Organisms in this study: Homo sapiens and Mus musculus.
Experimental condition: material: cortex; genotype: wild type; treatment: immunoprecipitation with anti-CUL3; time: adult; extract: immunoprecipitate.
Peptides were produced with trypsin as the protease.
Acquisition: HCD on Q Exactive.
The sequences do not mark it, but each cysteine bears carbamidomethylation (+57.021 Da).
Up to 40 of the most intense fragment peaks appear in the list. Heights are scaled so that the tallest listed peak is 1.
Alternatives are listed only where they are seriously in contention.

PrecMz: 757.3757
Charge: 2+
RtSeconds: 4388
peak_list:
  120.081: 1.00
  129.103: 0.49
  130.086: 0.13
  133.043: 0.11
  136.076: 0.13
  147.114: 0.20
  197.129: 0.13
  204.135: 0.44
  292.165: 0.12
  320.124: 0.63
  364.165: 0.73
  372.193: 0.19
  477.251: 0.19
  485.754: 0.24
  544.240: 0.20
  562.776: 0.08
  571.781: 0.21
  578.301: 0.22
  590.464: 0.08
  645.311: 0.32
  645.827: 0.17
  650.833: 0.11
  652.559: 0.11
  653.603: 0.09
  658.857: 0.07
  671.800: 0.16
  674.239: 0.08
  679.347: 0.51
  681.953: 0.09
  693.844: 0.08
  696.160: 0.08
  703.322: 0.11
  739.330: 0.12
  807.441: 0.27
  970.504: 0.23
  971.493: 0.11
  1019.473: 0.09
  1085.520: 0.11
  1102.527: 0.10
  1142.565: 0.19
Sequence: [-17.0265]-QIFGDYKTTICGK
ID confidence: near certain
Other possibilities: n/a
Molecular formula: C68H104N16O21S | Calculated monoisotopic mass: 1512.7283 Da | Intensity explained: 80% | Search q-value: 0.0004 | Precursor neutral mass: 1512.737 Da
Matched peaks: 120.081 immonium F | 129.103 y1-H2O | 130.086 y1-NH3 | 133.043 immonium C(cam) | 136.076 immonium Y | 147.114 y1 | 197.129 a2 | 204.135 y2 | 292.165 YK internal | 320.124 FGD internal | 364.165 y3 | 372.193 b3 | 477.251 y4 | 485.754 y8^2 | 544.240 b5 | 562.776 y10-H2O^2 | 571.781 y10^2 | 578.301 y5 | 645.311 y11^2 | 679.347 y6 | 807.441 y7 | 970.504 y8 | 1142.565 y10